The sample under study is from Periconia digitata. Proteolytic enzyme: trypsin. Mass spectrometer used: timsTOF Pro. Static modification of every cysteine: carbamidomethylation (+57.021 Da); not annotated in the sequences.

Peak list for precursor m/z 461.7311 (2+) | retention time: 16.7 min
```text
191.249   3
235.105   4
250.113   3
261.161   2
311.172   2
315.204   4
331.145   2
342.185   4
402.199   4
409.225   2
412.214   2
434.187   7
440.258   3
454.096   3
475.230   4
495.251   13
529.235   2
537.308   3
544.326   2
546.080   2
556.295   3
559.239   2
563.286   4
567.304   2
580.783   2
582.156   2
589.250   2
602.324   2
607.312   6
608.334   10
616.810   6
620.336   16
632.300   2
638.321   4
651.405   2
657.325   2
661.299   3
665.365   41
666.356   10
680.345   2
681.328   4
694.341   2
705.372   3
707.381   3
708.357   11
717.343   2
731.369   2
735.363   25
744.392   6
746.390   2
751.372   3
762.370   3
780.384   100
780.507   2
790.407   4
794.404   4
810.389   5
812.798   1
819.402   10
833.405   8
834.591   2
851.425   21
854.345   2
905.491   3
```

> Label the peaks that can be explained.
| m/z | ion |
|---|---|
| 495.251 | y(5) |
| 608.334 | y(6) +L |
| 665.365 | y(7) +G |
| 780.384 | y(8) +D |
| 851.425 | y(9) +A |
| 762.370 | y(8)-H2O |
| 833.405 | y(9)-H2O |
| 235.105 | internal-SF |

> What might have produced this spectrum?
AADGLSFGGK
Conf.: firm, 99%
Lower-ranked matches: none

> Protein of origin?
Amidohydrolase 3 domain-containing protein (PDIGIT_LOCUS11048, A0A9W4ULK8), residues 653 to 662.

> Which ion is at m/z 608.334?
That peak, m/z 608.334, is y(6): the last 6 residues (LSFGGK), charge 1+.

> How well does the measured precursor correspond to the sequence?
Computed m/z 461.7351, giving -8.6 ppm error.